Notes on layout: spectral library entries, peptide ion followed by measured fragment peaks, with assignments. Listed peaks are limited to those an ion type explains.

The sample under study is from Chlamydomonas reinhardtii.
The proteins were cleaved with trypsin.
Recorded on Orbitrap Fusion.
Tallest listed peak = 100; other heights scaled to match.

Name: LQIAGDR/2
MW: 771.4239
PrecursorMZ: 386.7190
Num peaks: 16
157.1335 55 internal IA-28
158.0924 7 y1-17
175.1189 27 y1
185.1281 13 internal IA
214.1548 10 a2
225.1231 14 b2-17
242.1496 34 b2
321.1714 21 y6-18^2
330.1403 10 y3-17
347.1673 13 y3
401.1774 7 y4-17
418.2041 63 y4
513.2793 5 y5-18
531.2880 100 y5
642.3196 19 y6-17
659.3459 10 y6
Certainty: 0.98

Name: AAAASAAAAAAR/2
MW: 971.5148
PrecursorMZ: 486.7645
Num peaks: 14
115.0866 14 a2
143.0814 24 b2
175.1189 14 y1
212.1028 13 internal AAS-18
214.1184 42 b3
230.1132 13 internal AAS
285.1557 14 b4
354.1761 17 b5-18
459.2672 39 y5
530.3044 67 y6
601.3411 52 y7
688.3730 100 y8
759.4104 34 y9
830.4481 32 y10
Certainty: 0.99